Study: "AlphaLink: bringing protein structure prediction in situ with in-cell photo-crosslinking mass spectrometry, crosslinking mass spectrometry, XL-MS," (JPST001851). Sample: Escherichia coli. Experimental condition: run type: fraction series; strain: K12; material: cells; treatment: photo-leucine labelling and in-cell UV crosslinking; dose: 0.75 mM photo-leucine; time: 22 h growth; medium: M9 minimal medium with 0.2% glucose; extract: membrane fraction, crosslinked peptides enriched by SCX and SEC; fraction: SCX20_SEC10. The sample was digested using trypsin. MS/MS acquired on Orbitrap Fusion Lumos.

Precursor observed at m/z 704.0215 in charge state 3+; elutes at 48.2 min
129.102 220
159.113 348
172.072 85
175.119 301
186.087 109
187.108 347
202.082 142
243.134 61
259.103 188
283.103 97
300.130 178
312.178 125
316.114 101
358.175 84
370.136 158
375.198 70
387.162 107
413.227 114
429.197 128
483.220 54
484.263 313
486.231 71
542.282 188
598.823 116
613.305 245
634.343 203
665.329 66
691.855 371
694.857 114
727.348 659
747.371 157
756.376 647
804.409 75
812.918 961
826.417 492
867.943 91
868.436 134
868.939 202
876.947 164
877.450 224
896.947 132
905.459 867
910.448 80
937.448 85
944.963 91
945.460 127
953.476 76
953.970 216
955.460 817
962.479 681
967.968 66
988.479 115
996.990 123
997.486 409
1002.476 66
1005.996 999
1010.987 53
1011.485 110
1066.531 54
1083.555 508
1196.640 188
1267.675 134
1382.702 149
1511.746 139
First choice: VSNGQLEDALKEVNEATHR
How sure: near certain, 99%
Other contenders: none close
Calculated monoisotopic mass: 2109.0451 Da
Precursor error: -1.1 ppm
Cleavages seen: 18 of 18
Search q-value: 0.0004
From protein: Miniconductance mechanosensitive channel MscM (mscM, P39285)
Protein positions: 409-427
Organism: Escherichia coli
Observed mass: 2109.043 Da
Residues whose order the peaks leave open: none
Peak identities: 1006.00 [y18++], 812.92 [y14++], 905.46 [y16++], 955.46 [y8], 962.48 [y17++], 727.35 [y6], 756.38 [y13++], 1083.56 [y9], 826.42 [y7], 997.49 [y18-NH3++], 691.86 [y12++], 159.11 [a2], 187.11 [b2], 484.26 [y4], 175.12 [y1], 613.31 [y5], 877.45 [y15++ isotope], 953.97 [y17-NH3++], 634.34 [y11++], 868.94 [y15-NH3++ isotope], 1196.64 [y10], 259.10 [int(SNG)], 542.28 [y9++], 300.13 [int(NGQ)], 876.95 [y15++], 747.37 [y13-H2O++], 1382.70 [y12], 202.08 [int(SN)], 1511.75 [y13], 868.44 [y15-NH3++], 1267.68 [y11], 896.95 [y16-NH3++], 429.20 [int(LEDA)], 312.18 [y2], 996.99 [y18-H2O++], 598.82 [y10++], 413.23 [y3], 186.09 [int(GQ)], 387.16 [int(SNGQ)], 316.11 [int(EDA)], 867.94 [y15-H2O++], 172.07 [int(NG)], 937.45 [y8-H2O], 358.18 [b4], 953.48 [y17-H2O++], 804.41 [y14-NH3++], 486.23 [b5], 243.13 [int(LE)], 1066.53 [y9-NH3]